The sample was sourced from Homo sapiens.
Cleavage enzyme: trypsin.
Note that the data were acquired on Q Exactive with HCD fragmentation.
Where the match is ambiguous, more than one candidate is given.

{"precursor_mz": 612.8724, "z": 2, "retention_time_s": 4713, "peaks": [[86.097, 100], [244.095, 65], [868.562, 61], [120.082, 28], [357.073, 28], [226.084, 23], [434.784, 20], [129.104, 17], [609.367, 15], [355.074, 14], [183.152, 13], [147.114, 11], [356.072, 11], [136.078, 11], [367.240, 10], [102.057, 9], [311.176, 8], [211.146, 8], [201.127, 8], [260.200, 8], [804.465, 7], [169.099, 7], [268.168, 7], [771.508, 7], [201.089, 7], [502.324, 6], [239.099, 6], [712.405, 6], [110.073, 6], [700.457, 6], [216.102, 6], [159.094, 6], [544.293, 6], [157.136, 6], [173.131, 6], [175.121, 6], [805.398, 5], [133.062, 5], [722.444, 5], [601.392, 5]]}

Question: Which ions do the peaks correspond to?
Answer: y1 +K = 147.11, y2 +I = 260.20, y4 +IE = 502.32, y5 +V = 601.39, y6 +V = 700.46, y7 +A = 771.51, y8 +P = 868.56, y8++ = 434.78, b2 +EN = 244.10, y1-H2O = 129.10, b2-H2O = 226.08, a1 = 102.06, a2 = 216.10, internal PA = 169.10, internal IP-CO = 183.15, internal IP = 211.15, internal PAV = 268.17, internal PAVV = 367.24, internal PAVVIE = 609.37, immonium L/I = 86.10

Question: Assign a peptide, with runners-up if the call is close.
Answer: ENIPAVVIEIK
Reliability: very high

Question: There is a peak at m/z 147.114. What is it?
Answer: Ion: y1. m/z: 147.114. Corresponds to the last residue (K), charge 1+.

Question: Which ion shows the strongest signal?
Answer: m/z 86.097 is immonium L/I: the immonium ion of leucine or isoleucine.

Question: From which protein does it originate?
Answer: Proton-coupled zinc antiporter SLC30A1 (SLC30A1, Q9Y6M5), residues 486 to 496.